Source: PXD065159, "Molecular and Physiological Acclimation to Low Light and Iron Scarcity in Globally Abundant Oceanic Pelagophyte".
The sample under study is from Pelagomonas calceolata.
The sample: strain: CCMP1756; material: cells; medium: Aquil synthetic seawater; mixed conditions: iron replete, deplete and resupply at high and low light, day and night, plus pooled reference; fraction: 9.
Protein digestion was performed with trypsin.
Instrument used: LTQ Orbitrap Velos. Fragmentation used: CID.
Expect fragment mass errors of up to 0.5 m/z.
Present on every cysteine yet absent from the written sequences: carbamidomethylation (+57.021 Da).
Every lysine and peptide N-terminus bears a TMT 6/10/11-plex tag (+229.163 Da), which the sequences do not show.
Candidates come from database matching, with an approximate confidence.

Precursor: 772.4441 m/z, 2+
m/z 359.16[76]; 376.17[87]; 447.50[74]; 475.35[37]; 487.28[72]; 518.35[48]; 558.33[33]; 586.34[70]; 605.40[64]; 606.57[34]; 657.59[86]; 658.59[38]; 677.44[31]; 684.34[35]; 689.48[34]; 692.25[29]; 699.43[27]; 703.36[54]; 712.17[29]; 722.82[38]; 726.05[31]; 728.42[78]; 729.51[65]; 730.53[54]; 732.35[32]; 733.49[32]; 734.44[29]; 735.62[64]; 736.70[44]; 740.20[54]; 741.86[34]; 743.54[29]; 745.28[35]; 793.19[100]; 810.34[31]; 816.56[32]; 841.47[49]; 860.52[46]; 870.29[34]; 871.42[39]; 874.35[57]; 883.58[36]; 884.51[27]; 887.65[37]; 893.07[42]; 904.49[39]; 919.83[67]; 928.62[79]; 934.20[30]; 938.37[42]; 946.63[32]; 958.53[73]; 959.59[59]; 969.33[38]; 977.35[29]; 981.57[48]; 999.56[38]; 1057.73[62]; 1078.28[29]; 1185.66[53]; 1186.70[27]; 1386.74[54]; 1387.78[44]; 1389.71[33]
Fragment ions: {"928.62": "b7", "728.42": "b5", "359.16": "y3 or b1", "958.53": "y9", "487.28": "b2", "586.34": "b3", "1057.73": "y10", "703.36": "y6", "1185.66": "y11", "841.47": "b6", "981.57": "b8-H2O", "999.56": "b8", "887.65": "y8", "558.33": "a3", "816.56": "y7", "1186.70": "y11 iso1"}
Peptide call: EQVAALSAWLAR
Estimated confidence: 99%
Modified residues: only the fixed ones; Molecular formula: C67[13C]4H115N18[15N]O19; Precursor mass error: +1.0 ppm; Bonds covered: 8 of 11; Residues whose order the peaks leave open: W9-R12